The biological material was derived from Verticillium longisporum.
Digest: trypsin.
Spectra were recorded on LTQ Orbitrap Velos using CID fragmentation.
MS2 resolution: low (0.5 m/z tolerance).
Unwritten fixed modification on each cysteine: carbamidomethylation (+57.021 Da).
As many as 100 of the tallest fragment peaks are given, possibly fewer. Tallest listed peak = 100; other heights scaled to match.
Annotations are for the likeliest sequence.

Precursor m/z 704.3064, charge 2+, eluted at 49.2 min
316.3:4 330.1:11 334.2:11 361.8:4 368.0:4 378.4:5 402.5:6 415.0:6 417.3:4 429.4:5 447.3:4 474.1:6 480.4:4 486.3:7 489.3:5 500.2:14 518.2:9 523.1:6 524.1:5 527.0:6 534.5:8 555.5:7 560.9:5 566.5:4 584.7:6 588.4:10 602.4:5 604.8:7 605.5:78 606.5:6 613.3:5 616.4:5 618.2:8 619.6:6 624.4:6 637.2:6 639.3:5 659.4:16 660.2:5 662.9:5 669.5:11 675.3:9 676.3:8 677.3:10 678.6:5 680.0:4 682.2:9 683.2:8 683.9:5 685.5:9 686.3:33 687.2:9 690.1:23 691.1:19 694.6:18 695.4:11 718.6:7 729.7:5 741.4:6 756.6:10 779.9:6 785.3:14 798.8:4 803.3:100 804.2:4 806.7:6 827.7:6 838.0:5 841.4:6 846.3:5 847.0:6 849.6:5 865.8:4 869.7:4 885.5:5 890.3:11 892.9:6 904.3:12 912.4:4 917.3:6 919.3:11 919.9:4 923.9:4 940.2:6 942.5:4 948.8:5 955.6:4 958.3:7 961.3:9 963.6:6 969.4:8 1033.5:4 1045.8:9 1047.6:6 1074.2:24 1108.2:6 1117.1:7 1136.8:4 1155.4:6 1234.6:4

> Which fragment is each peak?
334.2 y4
447.3 y5 +L
518.2 y6 +A
605.5 y7 +S
904.3 y10 +DAI
1033.5 y11 +E
690.1 b6
803.3 b7 +I
890.3 b8 +S
961.3 b9 +A
1074.2 b10 +L
500.2 y6-H2O
785.3 b7-H2O
606.5 y7+i
804.2 b7+i

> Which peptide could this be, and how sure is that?
DVCEDAISALGSGN (99%)

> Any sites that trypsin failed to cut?
The peptide contains none.